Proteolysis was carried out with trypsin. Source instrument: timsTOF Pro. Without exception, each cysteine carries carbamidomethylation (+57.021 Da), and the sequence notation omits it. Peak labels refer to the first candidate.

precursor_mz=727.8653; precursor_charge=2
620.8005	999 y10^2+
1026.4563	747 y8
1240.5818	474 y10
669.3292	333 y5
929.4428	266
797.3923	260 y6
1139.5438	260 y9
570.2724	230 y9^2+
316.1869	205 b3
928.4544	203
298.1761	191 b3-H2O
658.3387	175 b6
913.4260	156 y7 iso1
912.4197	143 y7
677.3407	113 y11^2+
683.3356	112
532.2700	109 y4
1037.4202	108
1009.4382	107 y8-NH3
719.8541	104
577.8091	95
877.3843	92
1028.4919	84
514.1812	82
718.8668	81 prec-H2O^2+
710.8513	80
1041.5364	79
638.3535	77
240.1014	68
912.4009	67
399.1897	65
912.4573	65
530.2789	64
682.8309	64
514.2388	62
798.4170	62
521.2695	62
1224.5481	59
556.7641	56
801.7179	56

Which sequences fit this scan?
TITINDQHDLER
Probability correct: 99%
Alternatives: nothing close

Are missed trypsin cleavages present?
No missed sites.

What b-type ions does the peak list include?
b3 and b6.

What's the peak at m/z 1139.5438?
mz=1139.5438; ion=y9; description=the last 9 residues (INDQHDLER), charge 1+

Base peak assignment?
Ion y10^2+ is the peak at m/z 620.8005: the last 10 residues (TINDQHDLER), charge 2+.